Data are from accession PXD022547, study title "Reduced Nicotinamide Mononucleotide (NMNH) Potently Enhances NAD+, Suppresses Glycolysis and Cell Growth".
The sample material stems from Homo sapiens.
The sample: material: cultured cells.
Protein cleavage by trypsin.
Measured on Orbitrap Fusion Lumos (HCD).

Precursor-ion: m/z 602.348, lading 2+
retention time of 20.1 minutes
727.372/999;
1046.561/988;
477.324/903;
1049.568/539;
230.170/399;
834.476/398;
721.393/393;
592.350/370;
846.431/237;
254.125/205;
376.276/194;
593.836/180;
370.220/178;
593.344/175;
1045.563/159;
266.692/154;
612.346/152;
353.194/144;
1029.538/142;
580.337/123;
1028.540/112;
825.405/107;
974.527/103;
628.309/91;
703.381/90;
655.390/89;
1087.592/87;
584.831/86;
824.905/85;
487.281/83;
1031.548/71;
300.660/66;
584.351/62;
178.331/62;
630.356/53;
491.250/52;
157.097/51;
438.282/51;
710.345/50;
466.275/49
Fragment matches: 376.276 (y1 +K(+229.16)); 477.324 (y2 +T); 592.350 (y3 +D); 721.393 (y4 +E); 834.476 (y5 +L); 157.097 (b2 +VG); 370.220 (b4 +GR); 612.346 (b6 +LE); 727.372 (b7 +D); 703.381 (y4-H2O); 487.281 (y6-NH3++); 1087.592 (y8-NH3); 353.194 (b4-NH3); 466.275 (b5-NH3); 710.345 (b7-NH3); 584.351 (a6); 593.344 (p-H2O++); 593.836 (p-NH3++); 230.170 (intact tag)
First choice: VGGRLEDTK(+229.16)
Confidence: very strong, 99%
Mods: a TMT 6/10/11-plex tag on K9; Formula: C48[13C]4H91N14[15N]O17; Explained intensity: 58%; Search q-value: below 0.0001; From protein: T-complex protein 1 subunit epsilon (CCT5, P48643); Position in protein: 215-223; Precursor neutral mass: 1202.681 Da; Stretches of unproven order: V1-G2, G3-R4